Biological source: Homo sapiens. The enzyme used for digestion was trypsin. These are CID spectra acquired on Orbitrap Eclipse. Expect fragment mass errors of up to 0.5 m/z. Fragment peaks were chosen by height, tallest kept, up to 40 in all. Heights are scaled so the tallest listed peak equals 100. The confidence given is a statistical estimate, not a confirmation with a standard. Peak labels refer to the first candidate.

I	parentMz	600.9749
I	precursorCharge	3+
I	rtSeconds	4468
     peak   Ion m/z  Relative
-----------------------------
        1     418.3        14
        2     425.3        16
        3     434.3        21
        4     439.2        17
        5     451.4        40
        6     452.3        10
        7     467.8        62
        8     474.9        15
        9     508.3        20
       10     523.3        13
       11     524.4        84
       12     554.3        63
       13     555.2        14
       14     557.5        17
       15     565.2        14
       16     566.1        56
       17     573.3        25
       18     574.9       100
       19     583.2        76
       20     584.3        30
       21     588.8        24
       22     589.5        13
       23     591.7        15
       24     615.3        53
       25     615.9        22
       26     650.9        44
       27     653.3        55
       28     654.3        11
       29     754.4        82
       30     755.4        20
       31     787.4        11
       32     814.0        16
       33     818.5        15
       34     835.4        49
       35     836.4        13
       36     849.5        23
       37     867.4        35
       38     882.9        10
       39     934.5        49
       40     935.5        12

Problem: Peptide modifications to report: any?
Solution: Yes, this peptide has a TMTpro tag on the N-terminus.

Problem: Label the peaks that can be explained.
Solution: y7-H2O^2+ at 425.3 | y7^2+ at 434.3 | y3 at 439.2 | b6^2+ at 524.4 | y4 at 554.3 | y4 isotope at 555.2 | b7^2+ at 574.9 | b8-H2O^2+ at 615.3 | y5 at 653.3 | y5 isotope at 654.3 | y6 at 754.4 | y6 isotope at 755.4 | b11^2+ at 814.0 | b4 at 835.4 | b4 isotope at 836.4 | y7-H2O at 849.5 | y7 at 867.4 | b5 at 934.5 | b5 isotope at 935.5

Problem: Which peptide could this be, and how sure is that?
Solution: (tmtpro)-NWDDVLTVDYTR (confidence 99%)

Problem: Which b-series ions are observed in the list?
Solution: b4, b5, b6, b7 and b11.